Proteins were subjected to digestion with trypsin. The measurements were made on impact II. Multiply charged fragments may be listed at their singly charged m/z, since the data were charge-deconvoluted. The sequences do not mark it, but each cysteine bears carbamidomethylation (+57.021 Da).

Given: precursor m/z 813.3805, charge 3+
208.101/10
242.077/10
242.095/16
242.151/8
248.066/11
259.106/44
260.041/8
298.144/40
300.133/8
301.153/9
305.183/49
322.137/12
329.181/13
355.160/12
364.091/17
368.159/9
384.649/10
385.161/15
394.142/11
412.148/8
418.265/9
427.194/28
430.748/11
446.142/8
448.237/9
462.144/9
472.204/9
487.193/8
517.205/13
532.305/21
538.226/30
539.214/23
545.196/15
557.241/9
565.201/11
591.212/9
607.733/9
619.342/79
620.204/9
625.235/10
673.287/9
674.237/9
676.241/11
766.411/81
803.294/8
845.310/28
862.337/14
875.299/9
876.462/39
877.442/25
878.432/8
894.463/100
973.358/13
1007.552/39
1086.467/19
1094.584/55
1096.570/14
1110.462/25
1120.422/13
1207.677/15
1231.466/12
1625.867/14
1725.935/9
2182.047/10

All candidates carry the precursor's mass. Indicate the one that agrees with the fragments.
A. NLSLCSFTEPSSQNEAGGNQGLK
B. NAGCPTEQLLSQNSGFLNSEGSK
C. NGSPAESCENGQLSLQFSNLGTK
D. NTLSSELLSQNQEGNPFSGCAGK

Answer: C

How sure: high
Fragment annotation:
- 242.077: b3-17
- 242.151: int. QL
- 259.106: b3
- 300.133: int. NGQ
- 305.183: y3
- 329.181: int. QLS
- 418.265: y4
- 427.194: b5
- 532.305: y5
- 538.226: b6-18
- 539.214: b6-17
- 619.342: y6
- 766.411: y7
- 803.294: b8
- 876.462: y8-18
- 877.442: y8-17
- 894.463: y8
- 1007.552: y9
- 1094.584: y10
- 1207.677: y11
- 1231.466: b12